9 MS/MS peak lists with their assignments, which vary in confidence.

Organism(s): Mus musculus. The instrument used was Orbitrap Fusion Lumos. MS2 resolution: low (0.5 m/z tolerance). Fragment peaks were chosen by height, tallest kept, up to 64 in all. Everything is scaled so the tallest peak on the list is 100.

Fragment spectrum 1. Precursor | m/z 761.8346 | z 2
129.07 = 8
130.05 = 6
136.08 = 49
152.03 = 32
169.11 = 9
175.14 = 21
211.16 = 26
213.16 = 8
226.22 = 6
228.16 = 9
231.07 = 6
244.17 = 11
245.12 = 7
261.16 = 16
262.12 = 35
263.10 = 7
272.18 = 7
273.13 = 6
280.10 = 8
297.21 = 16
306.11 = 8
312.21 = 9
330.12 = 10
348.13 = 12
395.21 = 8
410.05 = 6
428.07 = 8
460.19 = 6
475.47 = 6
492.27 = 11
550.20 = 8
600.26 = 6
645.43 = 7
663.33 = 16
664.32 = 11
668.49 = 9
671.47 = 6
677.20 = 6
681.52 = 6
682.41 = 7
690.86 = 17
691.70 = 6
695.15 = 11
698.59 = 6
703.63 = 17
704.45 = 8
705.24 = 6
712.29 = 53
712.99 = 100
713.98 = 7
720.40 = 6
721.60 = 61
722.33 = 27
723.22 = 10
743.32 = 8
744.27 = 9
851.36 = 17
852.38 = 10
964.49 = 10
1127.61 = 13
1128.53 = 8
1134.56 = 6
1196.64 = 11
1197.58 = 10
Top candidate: ARS(ph)YIETETESR with an M+1 precursor (0.99)
Elemental formula: C59H97N18O27P; Intensity explained: 41%; Protein match: Ankyrin-2 (Ank2, Q8C8R3); Observed mass: 1521.655 Da (M+1 peak); Stretches of unproven order: A1-R2, T7-E8, T9-E10
Fragment matches: 136.08 Y immonium; 175.14 y1; 211.16 b2-NH3; 228.16 b2; 244.17 y2-H2O; 262.12 y2; 297.21 b3-H3PO4; 395.21 b3; 460.19 b4-H3PO4; 492.27 y4; 712.29 prec-H3PO4++; 722.33 y6; 723.22 y6 M+1; 851.36 y7; 852.38 y7 M+1; 964.49 y8; 1127.61 y9; 1128.53 y9 M+1; 1196.64 y10-H3PO4; 1197.58 y10-H3PO4 M+1

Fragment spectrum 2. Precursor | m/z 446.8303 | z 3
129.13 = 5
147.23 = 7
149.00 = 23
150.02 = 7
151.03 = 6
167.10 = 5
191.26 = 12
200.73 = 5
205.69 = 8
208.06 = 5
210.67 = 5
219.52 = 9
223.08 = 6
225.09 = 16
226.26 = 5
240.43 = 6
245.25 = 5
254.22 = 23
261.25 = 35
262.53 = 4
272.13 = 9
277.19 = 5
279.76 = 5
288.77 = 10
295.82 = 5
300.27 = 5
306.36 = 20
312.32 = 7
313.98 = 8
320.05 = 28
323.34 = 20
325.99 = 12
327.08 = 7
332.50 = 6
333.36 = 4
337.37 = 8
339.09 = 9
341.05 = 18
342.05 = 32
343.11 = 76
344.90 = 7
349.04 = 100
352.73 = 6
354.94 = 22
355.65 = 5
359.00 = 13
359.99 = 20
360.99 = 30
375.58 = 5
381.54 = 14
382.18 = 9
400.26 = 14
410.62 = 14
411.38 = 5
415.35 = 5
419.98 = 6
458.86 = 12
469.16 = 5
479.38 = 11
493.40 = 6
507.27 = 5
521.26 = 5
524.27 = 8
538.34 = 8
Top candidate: unidentified
Observed mass: 1337.469 Da

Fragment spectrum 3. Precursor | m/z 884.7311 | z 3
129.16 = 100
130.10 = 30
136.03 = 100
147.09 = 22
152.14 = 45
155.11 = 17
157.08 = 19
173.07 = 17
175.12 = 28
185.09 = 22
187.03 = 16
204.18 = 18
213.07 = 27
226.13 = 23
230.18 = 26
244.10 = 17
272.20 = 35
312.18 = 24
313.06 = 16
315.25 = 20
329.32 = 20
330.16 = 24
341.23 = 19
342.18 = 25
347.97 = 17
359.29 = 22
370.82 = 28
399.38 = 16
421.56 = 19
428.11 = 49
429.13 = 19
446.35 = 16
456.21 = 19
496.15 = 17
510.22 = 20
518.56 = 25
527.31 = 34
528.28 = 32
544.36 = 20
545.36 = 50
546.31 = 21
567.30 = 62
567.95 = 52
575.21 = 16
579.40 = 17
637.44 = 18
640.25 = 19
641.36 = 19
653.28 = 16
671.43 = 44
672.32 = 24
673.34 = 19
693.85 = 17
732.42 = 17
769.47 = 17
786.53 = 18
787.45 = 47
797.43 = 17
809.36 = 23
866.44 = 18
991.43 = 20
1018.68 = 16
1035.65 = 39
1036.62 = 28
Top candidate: QAEDTISNASSQLSSPPTS(ph)PQSSPR (0.90) or QAEDTISNASSQLSSPPT(ph)SPQSSPR (0.05)
The peaks do not settle the modification site.
Elemental formula: C104H171N32O47P; Intensity explained: 30%; Protein match: Rap guanine nucleotide exchange factor 2 (Rapgef2, Q8CHG7); Observed mass: 2651.171 Da; Stretches of unproven order: Q1-E3, D4-T5, I6-S15, P16-S19, P20-Q21
Fragment matches for the first candidate: 157.08 y1-H2O; 175.12 y1; 272.20 y2; 312.18 b3-NH3; 329.32 b3; 341.23 y3-H2O; 359.29 y3; 446.35 y4; 527.31 b5-H2O; 545.36 b5; 546.31 b5 M+1; 567.30 y10++; 641.36 b6-NH3; 671.43 y6; 672.32 y6 M+1; 769.47 y15-H3PO4++; 991.43 b19++ or b20-H3PO4++; 1035.65 y10-H3PO4

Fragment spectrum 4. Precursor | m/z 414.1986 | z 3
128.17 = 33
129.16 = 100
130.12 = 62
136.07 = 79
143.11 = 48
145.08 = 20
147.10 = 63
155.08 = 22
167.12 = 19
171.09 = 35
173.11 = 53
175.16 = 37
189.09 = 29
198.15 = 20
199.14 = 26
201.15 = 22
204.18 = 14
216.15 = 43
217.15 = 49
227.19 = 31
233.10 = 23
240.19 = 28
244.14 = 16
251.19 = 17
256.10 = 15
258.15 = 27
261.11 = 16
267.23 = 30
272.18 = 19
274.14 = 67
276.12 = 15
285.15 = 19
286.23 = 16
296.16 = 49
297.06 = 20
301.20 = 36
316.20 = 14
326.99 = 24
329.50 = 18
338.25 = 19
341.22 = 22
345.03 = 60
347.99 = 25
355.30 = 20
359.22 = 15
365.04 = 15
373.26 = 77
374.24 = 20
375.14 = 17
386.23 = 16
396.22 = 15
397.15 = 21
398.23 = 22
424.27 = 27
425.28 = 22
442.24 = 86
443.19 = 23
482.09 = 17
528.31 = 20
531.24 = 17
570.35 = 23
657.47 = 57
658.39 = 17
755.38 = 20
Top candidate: VTDGISKS(ph)PEK (0.80) or VT(ph)DGISKSPEK (0.10) or VTDGIS(ph)KSPEK (0.05)
The peaks do not settle the modification site.
Protein match: Microtubule-associated protein 2 (Map2, P20357); Observed mass: 1239.574 Da
Fragment matches for the first candidate: 129.16 y1-H2O; 147.10 y1; 173.11 a2; 201.15 b2; 276.12 y2; 316.20 b3; 355.30 b4-H2O or y3-H2O; 373.26 y3 or b4; 442.24 y4-H3PO4; 443.19 y4-H3PO4 M+1; 570.35 y5-H3PO4; 755.38 y6

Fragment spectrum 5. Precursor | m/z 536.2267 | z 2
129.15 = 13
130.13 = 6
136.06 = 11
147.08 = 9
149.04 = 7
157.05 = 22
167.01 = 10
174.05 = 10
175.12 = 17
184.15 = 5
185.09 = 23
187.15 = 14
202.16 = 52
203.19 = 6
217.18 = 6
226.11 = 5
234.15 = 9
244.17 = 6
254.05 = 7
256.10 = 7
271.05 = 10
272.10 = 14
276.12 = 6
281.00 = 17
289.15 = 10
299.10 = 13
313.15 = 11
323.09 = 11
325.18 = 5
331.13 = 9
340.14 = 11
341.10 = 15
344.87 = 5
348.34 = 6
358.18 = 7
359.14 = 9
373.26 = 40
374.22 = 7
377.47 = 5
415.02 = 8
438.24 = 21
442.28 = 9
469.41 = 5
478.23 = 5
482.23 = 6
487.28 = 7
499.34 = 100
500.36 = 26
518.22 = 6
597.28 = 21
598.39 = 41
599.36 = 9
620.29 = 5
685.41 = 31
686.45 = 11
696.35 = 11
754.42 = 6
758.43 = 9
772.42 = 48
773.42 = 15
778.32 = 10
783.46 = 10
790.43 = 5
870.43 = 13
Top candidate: SNSSVGS(ph)PTR (0.99)
Elemental formula: C38H67N14O20P; Intensity explained: 66%; Protein match: Protein TANC2 (Tanc2, A2A690); Observed mass: 1070.439 Da; Stretches of unproven order: S1-N2, G6-S7
Fragment matches: 157.05 y1-H2O; 174.05 a2; 175.12 y1; 184.15 b2-H2O; 185.09 b2-NH3; 202.16 b2; 271.05 b3-H2O; 272.10 b3-NH3; 276.12 y2; 289.15 b3; 358.18 b4-H2O; 359.14 b4-NH3; 373.26 y3; 374.22 y3 M+1; 442.28 y4-H3PO4; 499.34 y5-H3PO4; 500.36 y5-H3PO4 M+1; 597.28 y5; 598.39 y6-H3PO4; 599.36 y6-H3PO4 M+1; 685.41 y7-H3PO4; 686.45 y7-H3PO4 M+1; 696.35 y6; 772.42 y8-H3PO4; 773.42 y8-H3PO4 M+1; 778.32 b8-H2O; 783.46 y7; 870.43 y8

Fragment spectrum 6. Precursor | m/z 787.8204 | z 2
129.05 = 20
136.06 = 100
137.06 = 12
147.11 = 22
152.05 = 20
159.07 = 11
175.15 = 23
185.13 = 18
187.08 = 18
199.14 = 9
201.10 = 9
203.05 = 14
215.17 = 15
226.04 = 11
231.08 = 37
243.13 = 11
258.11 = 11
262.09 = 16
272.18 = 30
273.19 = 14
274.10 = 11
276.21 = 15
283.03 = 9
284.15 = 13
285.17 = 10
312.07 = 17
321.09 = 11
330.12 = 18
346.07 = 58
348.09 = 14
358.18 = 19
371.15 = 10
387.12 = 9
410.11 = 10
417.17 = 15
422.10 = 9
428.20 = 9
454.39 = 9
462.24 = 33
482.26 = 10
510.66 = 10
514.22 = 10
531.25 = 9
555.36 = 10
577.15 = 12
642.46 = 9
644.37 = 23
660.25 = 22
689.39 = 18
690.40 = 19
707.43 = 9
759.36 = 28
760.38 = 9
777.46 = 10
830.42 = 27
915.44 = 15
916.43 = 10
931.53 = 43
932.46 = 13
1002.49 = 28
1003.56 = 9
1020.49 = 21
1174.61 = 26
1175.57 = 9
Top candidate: SS(ph)QGDSGVDLSAESR (0.55) or S(ph)SQGDSGVDLSAESR (0.25) or SSQGDSGVDLS(ph)AESR (0.20)
The peaks do not settle the modification site.
Protein match: Protein PRRC2B (Prrc2b, Q7TPM1); Observed mass: 1573.626 Da
Fragment matches for the first candidate: 175.15 y1; 262.09 y2; 422.10 b4-H2O; 462.24 y4; 531.25 y5-H2O; 644.37 y6-H2O; 759.36 y7-H2O; 760.38 y7-H2O M+1; 777.46 y7; 915.44 y9-H2O; 916.43 y9-H2O M+1; 1002.49 y10-H2O; 1003.56 y10-H2O M+1; 1020.49 y10

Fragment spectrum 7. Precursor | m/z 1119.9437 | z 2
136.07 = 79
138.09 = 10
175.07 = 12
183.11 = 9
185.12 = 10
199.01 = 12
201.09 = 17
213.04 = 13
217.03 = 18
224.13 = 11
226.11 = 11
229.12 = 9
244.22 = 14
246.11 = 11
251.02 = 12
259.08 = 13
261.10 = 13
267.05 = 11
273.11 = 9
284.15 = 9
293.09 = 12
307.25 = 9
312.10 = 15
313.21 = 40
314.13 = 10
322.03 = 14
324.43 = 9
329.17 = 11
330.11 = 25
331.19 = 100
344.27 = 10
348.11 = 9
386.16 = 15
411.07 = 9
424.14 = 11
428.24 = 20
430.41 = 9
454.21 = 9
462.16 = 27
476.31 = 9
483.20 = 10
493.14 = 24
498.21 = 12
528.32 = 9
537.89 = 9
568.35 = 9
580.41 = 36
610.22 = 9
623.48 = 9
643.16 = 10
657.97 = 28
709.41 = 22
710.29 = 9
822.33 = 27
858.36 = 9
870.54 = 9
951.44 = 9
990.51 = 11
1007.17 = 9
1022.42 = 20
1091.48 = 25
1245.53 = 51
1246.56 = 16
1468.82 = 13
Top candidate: DTNMIPGS(ph)PGS(ph)AELESGFNR (0.99)
Elemental formula: C86H137N25O39P2S; Intensity explained: 41%; Protein match: Voltage-gated inwardly rectifying potassium channel KCNH2 (Kcnh2, O35219); Observed mass: 2237.873 Da; Stretches of unproven order: D1-T2, I5-S11, G17-N19
Fragment matches: 175.07 y1; 199.01 b2-H2O; 217.03 b2; 313.21 b3-H2O; 331.19 b3; 462.16 b4; 476.31 y4-NH3; 493.14 y4; 580.41 y5; 709.41 y6; 710.29 y6 M+1; 822.33 y7; 951.44 y8; 1022.42 y9; 1091.48 y10-H3PO4; 1245.53 y12-H3PO4

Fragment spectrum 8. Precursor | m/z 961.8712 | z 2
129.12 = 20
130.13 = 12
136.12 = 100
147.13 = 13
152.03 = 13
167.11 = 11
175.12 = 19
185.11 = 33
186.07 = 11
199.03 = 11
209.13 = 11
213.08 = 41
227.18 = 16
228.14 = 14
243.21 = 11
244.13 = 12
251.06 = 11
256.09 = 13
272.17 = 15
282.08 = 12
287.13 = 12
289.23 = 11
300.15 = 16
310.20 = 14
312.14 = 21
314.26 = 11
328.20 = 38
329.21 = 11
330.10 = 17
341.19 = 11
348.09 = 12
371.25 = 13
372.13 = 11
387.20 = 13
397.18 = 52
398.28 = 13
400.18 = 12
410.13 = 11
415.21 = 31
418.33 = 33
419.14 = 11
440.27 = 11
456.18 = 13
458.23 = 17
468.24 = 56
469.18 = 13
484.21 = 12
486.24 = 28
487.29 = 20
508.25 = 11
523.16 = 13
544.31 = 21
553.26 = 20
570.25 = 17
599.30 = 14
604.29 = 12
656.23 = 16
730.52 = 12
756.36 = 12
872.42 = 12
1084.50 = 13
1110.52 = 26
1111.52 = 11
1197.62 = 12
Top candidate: DPDSALGIS(ph)DGETS(ph)PSSK (0.70) or DPDSALGISDGET(ph)S(ph)PSSK (0.25)
The peaks do not settle the modification site.
Protein match: Cordon-bleu protein-like 1 (Cobll1, Q3UMF0); Observed mass: 1921.728 Da
Fragment matches for the first candidate: 129.12 y1-H2O; 147.13 y1; 185.11 a2; 213.08 b2; 300.15 a3; 310.20 b3-H2O; 328.20 b3; 387.20 a4; 397.18 b4-H2O; 398.28 b4-H2O M+1; 415.21 b4; 418.33 y4; 419.14 y4 M+1; 458.23 a5; 468.24 b5-H2O; 469.18 b5-H2O M+1; 486.24 b5; 599.30 b6; 656.23 b7; 872.42 y8

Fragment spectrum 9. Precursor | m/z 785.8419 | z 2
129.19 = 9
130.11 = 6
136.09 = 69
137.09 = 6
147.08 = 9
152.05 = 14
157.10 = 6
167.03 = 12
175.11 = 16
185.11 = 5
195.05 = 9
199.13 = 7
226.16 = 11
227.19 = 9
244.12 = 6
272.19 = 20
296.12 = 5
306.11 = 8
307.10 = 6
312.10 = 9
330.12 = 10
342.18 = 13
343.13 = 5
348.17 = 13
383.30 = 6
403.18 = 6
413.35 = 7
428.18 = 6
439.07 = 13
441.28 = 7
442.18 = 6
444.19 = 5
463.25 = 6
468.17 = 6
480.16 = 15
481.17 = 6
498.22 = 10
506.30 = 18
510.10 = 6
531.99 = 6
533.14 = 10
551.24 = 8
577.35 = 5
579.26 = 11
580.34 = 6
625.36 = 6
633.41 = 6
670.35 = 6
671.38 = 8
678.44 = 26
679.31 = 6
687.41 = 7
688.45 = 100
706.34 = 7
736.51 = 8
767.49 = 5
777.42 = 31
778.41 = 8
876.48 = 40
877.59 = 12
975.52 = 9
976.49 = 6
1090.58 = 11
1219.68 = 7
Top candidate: SS(ph)PEDVVVTNSSNR (0.70) or S(ph)SPEDVVVTNSSNR (0.25)
The peaks do not settle the modification site.
Protein match: Ankyrin-2 (Ank2, Q8C8R3); Observed mass: 1569.669 Da
Fragment matches for the first candidate: 157.10 b2-H3PO4; 175.11 y1; 272.19 y2-NH3; 383.30 b4-H3PO4; 439.07 y8++; 463.25 y4; 481.17 b4; 498.22 b5-H3PO4; 577.35 y5; 678.44 y6; 679.31 y6 M+1; 777.42 y7; 778.41 y7 M+1; 876.48 y8; 877.59 y8 M+1; 975.52 y9; 1090.58 y10; 1219.68 y11